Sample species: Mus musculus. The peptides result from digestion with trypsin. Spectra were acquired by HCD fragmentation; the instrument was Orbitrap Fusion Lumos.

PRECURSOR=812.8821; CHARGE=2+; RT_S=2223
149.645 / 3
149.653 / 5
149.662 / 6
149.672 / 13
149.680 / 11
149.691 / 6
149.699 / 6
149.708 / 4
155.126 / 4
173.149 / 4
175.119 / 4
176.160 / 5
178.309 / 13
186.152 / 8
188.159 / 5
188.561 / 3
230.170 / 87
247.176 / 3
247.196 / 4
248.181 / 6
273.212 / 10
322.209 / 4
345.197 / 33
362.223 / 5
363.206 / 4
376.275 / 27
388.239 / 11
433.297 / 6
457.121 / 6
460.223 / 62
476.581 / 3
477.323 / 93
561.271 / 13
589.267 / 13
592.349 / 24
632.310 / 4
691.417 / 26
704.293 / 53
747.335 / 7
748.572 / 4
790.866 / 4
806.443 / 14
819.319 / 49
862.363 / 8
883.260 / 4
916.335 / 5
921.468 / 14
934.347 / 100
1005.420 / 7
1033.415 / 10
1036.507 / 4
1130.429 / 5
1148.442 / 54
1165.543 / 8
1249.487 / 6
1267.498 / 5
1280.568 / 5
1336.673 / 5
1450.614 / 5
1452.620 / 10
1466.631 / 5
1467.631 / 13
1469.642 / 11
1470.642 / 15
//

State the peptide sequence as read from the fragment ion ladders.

For precursor m/z 812.8821 and charge 2+: neutral mass 1623.750 Da.

Beginning at water plus a proton (19.018), read the y ions from the C-terminus:
y1 376.275: +357.257 = K(+229.16)
y2 477.323: +101.048 = T
y3 592.349: +115.026 = D
y4 691.417: +99.068 = V
y5 806.443: +115.026 = D
y6 921.468: +115.025 = D
y7 1036.507: +115.039 = D
y8 1165.543: +129.036 = E
y9 1280.568: +115.025 = D
Interval from the last y ion to the full peptide (MH+): 344.19 = D with the terminal +229.16

b-ion series, N-terminus onward, starting at 1.007 (a proton):
b1 345.197: +344.190 = D with the terminal +229.16
b2 460.223: +115.026 = D
b3 589.267: +129.044 = E
b4 704.293: +115.026 = D
b5 819.319: +115.026 = D
b6 934.347: +115.028 = D
b7 1033.415: +99.068 = V
b8 1148.442: +115.027 = D
b9 1249.487: +101.045 = T
What is left from the last b ion to MH+ less water: 357.26 = K(+229.16)

For the matched peptide, (+229.16)-DDEDDDVDTK(+229.16), the calculated mass is 1623.752 Da.

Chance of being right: 99%
Peak annotations:
intact tag	230.170
b1	345.197
y1	376.275
b2	460.223
y2	477.323
a3	561.271
b3	589.267
y3	592.349
y4	691.417
b4	704.293
y5	806.443
b5	819.319
b6-H2O	916.335
y6	921.468
b6	934.347
a7	1005.420
b7	1033.415
y7	1036.507
b8-H2O	1130.429
b8	1148.442
y8	1165.543
b9	1249.487
y9	1280.568